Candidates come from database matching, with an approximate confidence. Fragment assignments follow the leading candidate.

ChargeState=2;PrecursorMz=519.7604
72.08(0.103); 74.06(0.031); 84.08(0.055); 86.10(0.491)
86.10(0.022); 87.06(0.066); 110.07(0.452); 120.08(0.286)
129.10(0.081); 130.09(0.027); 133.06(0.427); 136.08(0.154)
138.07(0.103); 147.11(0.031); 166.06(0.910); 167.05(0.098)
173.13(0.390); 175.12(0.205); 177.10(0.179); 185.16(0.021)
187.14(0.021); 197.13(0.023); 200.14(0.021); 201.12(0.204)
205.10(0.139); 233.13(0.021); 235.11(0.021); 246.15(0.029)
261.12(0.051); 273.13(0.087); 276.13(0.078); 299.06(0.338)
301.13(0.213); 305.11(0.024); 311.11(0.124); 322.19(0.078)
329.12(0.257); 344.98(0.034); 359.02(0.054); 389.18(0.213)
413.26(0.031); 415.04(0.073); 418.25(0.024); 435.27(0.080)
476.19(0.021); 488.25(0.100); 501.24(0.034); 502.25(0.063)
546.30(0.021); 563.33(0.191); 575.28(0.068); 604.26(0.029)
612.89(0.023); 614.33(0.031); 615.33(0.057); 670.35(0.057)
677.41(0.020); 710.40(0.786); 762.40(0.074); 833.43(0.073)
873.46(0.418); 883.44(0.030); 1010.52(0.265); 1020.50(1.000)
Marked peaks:
175.12	y1 +R
322.19	y2 +F
435.27	y3 +L
563.33	y4 +Q
710.40	y5 +F
873.46	y6 +Y
166.06	b1 +[+27.9949]-H
329.12	b2 +Y
476.19	b3 +F
604.26	b4 +Q
418.25	y3-NH3
546.30	y4-NH3
311.11	b2-H2O
138.07	a1
301.13	a2
276.13	internal FQ
86.10	imm L/I
110.07	imm H
120.08	imm F
136.08	imm Y
Top candidate: [+27.9949]-HYFQLFR - 0.90
Elemental formula: C51H67N13O11 | Calculated mass: 1037.5083 Da | Error: -2.0 ppm | Intensity explained: 51% | Observed mass: 1037.506 Da

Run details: Sample organism: Arabidopsis thaliana. Sample details: strain: Col-0; material: root; treatment: biotin 150 µM, 1 h; extract: streptavidin pull-down of biotinylated proteins. The digestion used trypsin. Instrument: Q Exactive HF. These are deconvoluted peaks, so an ion of higher charge, the precursor included, can appear at its 1+ m/z.